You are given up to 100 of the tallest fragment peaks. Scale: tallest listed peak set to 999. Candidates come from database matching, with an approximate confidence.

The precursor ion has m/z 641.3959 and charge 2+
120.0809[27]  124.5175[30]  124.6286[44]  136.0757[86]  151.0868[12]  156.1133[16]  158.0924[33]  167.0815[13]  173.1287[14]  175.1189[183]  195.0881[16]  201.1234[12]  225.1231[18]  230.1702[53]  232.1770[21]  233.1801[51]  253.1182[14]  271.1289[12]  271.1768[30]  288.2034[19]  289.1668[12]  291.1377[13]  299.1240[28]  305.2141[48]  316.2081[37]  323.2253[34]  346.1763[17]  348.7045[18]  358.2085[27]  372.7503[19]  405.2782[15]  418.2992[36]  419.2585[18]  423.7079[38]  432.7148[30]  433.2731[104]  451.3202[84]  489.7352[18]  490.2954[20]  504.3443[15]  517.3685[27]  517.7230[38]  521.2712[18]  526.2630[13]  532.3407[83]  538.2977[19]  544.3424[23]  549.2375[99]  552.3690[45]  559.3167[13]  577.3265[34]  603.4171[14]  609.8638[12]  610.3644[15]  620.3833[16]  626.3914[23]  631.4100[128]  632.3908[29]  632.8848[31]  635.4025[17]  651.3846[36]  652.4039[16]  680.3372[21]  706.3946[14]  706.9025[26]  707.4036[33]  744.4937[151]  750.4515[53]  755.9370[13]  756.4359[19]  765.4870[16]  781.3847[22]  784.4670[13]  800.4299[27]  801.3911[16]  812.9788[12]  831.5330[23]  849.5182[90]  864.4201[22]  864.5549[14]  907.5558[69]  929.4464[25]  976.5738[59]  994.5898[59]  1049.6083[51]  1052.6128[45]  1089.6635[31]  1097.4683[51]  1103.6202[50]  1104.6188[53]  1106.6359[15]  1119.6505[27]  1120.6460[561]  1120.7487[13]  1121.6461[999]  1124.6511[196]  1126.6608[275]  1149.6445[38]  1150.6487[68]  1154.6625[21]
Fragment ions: 136.0757 Y immonium, 158.0924 y1-17, 175.1189 y1, 271.1768 y2-17, 288.2034 y2, 305.2141 whole tag, 358.2085 y3-17, 405.2782 a1, 433.2731 b1, 504.3443 a2, 521.2712 y4-17, 532.3407 b2, 538.2977 y4, 603.4171 a3, 631.4100 b3, 632.3908 p-18^2, 632.8848 p-17^2, 651.3846 y5, 744.4937 b4, 750.4515 y6, 849.5182 y7, 907.5558 b5, 976.5738 b6-18, 994.5898 b6, 1089.6635 b7-18
Match: (tmtpro)-QVVLYSIR
P(correct): 0.99
Next best: none
Modifications: a TMTpro tag on the N-terminus
Elemental formula: C53[13C]7H101N13[15N]2O15
Calculated monoisotopic mass: 1280.7777 Da
Explained intensity: 27%
Bonds covered: 7 of 7
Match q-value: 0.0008
Taxon: Mus musculus
Observed mass: 1280.777 Da
Residues whose order the peaks leave open: none

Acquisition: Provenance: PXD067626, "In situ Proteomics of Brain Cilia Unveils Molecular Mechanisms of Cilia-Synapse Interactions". Sample: Mus musculus. Conditions of this sample: extract: streptavidin-enriched biotinylated proteins; fraction: fraction 9. Proteolysis was carried out with trypsin. How were the ions fragmented? By HCD.